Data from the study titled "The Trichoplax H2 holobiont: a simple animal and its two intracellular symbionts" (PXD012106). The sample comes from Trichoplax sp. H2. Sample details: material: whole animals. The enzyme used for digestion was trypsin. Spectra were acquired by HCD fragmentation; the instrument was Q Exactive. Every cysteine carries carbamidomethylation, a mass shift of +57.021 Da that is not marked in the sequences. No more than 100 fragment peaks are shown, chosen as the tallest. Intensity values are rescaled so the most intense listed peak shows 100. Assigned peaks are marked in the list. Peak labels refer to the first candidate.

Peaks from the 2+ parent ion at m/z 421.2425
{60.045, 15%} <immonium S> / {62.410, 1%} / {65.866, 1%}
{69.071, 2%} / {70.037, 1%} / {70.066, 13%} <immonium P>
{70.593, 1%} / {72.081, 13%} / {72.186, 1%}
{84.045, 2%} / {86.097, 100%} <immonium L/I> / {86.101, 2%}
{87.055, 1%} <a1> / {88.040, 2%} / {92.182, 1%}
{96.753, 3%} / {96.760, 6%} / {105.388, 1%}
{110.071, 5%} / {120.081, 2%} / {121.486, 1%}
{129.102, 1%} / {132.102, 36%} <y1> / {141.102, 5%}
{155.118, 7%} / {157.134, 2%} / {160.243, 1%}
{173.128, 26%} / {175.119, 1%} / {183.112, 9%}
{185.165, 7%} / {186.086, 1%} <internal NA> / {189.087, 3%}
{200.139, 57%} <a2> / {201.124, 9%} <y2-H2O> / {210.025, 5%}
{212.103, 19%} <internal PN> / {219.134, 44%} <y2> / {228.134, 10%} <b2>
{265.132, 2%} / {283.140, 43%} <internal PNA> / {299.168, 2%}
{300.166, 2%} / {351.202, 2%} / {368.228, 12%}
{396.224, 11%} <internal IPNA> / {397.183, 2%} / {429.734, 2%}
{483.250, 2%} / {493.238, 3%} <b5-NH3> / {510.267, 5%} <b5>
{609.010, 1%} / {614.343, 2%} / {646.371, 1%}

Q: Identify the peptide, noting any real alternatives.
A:
1. NIPNAISI, probability 85%

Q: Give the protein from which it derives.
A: Lipoxygenase domain-containing protein (TRIADDRAFT_63720, B3RR87, Trichoplax adhaerens), residues 653 to 660.